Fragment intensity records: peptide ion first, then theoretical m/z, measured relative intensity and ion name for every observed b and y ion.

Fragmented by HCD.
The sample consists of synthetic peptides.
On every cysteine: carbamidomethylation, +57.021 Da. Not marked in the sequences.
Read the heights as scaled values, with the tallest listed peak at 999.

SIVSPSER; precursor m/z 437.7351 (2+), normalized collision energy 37
674.3468[999] = y6
575.2784[619] = y5
488.2463[470] = y4
391.1936[80] = y3
304.1616[20] = y2
300.1918[40] = b3
288.1428[20] = y5^2
244.6268[160] = y4^2
201.1234[450] = b2
175.1190[500] = y1

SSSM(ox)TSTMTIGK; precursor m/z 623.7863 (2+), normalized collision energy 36
1072.5013[40] = y10
985.4693[70] = y9
838.4339[729] = y8
737.3862[519] = y7
650.3542[290] = y6
549.3065[200] = y5
510.1864[10] = b5
418.2660[450] = y4
409.1388[20] = b4
317.2183[450] = y3
262.1034[70] = b3
204.1343[999] = y2
175.0713[230] = b2
147.1128[250] = y1

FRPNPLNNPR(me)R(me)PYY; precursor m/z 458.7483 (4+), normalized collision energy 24
716.3782[10] = y11^2
659.3568[330] = y10^2
610.8360[230] = b10^2
562.3058[30] = y13^3
554.2883[999] = y8^2
515.2725[320] = b4
510.2722[80] = y12^3
497.2669[40] = y7^2
440.2454[130] = y6^2
439.9069[370] = y10^3
306.6663[100] = b5^2
304.1768[40] = b2
258.1399[20] = b4^2

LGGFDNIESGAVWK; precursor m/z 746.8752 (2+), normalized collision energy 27
1379.6591[80] = y13
1322.6376[50] = y12
1265.6161[40] = y11
1160.5582[40] = b12
1118.5476[320] = y10
1061.4899[30] = b11
1003.5208[260] = y9
990.4527[10] = b10
933.4312[10] = b9
889.4778[270] = y8
846.3992[30] = b8
776.3937[999] = y7
717.3566[110] = b7
690.3331[80] = y13^2
661.8224[30] = y12^2
647.3511[410] = y6
633.3117[30] = y11^2
604.2725[110] = b6
560.3191[160] = y5
503.2976[50] = y4
490.2296[200] = b5
432.2605[160] = y3
375.2027[60] = b4
333.1921[549] = y2
228.1343[220] = b3
171.1128[110] = b2
147.1128[150] = y1

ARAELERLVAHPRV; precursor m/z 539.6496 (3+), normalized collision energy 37
791.4886[220] = y7
695.4017[589] = y12^2
678.4045[240] = y6
672.3807[210] = b12^2
670.3519[230] = b6
659.8831[90] = y11^2
623.8544[999] = b11^2
595.3618[110] = y10^2
579.3362[509] = y5
555.3250[240] = b10^2
541.3093[170] = b5
508.2990[200] = y4
474.2985[200] = y8^2
428.2252[190] = b4
413.7301[390] = b7^2
371.2401[320] = y3
228.1455[70] = b2
118.0863[250] = y1

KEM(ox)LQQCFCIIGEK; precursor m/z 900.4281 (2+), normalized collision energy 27
1671.7539[40] = y13
1653.7434[50] = b13
1467.6793[230] = b11
1395.6759[140] = y11
1354.5952[260] = b10
1282.5918[260] = y10
1241.5111[90] = b9
1154.5333[350] = y9
1081.4805[130] = b8
1026.4747[370] = y8
934.4121[60] = b7
866.4440[180] = y7
836.3806[170] = y13^2
827.3753[120] = b13^2
774.3815[120] = b6
771.8593[170] = y12^2
719.3756[190] = y6
677.8013[60] = b10^2
646.3229[170] = b5
621.2592[130] = b9^2
559.3450[140] = y5
518.2643[160] = b4
446.2609[509] = y4
405.1802[60] = b3
333.1768[999] = y3
276.1554[70] = y2
258.1448[130] = b2
147.1128[210] = y1

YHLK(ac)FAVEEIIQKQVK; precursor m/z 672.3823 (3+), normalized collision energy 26
1272.6624[50] = b10
1213.7151[30] = y10
1159.5782[190] = b9
1114.6466[90] = y9
1030.5356[120] = b8
985.6041[70] = y8
901.4930[150] = b7
885.4828[120] = b14^2
858.0087[999] = y14^2
856.5615[100] = y7
802.4246[170] = b6
801.4667[320] = y13^2
743.4774[240] = y6
731.3875[50] = b5
716.4139[150] = y12^2
642.8797[90] = y11^2
630.3933[130] = y5
584.3191[80] = b4
580.2928[90] = b9^2
557.8270[40] = y9^2
515.7715[40] = b8^2
502.3347[90] = y4
493.3057[50] = y8^2
451.2502[30] = b7^2
428.7844[100] = y7^2
414.2136[100] = b3
401.7159[40] = b6^2
374.2398[40] = y3
372.2423[70] = y6^2
301.1295[420] = b2
246.1812[20] = y2
147.1128[110] = y1

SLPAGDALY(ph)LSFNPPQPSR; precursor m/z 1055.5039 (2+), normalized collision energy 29
1569.7461[30] = y13
1498.7090[90] = y12
1429.6399[20] = b13
1385.6250[150] = y11
1142.5953[190] = y10
1029.5112[230] = y9
968.4125[70] = b9
955.4459[390] = y17^2
942.4792[100] = y8
795.4108[180] = y7
725.3828[20] = b8
681.3679[999] = y6
612.2988[20] = b7
584.3151[80] = y5
359.2037[260] = y3
298.1761[30] = b3
175.1190[10] = y1

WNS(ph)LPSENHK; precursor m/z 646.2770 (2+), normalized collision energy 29
1105.4674[30] = y9
991.4244[100] = y8
824.4261[120] = y7
711.3420[999] = y6
614.2892[50] = y5
553.2373[20] = y9^2
527.2573[20] = y4
468.1279[50] = b3
412.7167[10] = y7^2
398.2146[50] = y3
356.1747[70] = y6^2
301.1295[140] = b2
284.1717[50] = y2
147.1128[40] = y1